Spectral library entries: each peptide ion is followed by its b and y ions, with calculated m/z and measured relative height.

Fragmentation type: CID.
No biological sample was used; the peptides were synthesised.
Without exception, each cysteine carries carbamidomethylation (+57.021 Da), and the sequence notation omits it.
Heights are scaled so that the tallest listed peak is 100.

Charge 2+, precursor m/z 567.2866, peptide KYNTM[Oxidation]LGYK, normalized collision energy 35
292.1656	9	b(2)
310.1761	6	y(2)
367.1976	9	y(3)
480.2816	6	y(4)
627.3171	3	y(5)
728.3647	12	y(6)
767.3756	6	b(6)
824.3971	12	b(7)
842.4077	52	y(7)
987.4604	21	b(8)
1005.4710	100	y(8)

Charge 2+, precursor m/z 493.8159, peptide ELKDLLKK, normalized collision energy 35
372.7525	20	y(6)²⁺
429.2946	100	y(7)²⁺
616.4028	40	y(5)
840.5189	20	b(7)

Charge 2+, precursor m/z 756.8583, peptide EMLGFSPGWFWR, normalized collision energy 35
261.0904	2	b(2)
361.1983	7	y(2)
374.1744	1	b(3)
424.7137	1	y(6)²⁺
508.2667	20	y(3)
541.7640	2	y(8)²⁺
570.2747	5	y(9)²⁺
578.2643	4	b(5)
626.8167	19	y(10)²⁺
665.2963	23	b(6)
692.3370	3	y(11)²⁺
694.3460	5	y(4)
751.3674	1	y(5)
819.3705	3	b(8)
848.4202	100	y(6)
935.4523	22	y(7)
1005.4499	8	b(9)
1082.5206	7	y(8)
1139.5421	16	y(9)
1152.5183	5	b(10)
1252.6262	2	y(10)
1338.5975	4	b(11)

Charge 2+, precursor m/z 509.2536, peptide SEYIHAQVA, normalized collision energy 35
189.1234	10	y(2)
217.0819	8	b(2)
315.6477	1	b(5)²⁺
317.1819	2	y(3)
380.1452	4	b(3)
388.2191	2	y(4)
401.2163	4	y(7)²⁺
415.1956	4	b(7)²⁺
464.7298	100	b(8)²⁺
465.7376	27	y(8)²⁺
493.2293	9	b(4)
525.2780	4	y(5)
630.2882	4	b(5)
638.3621	4	y(6)
701.3253	3	b(6)
801.4254	18	y(7)
829.3839	24	b(7)
928.4523	3	b(8)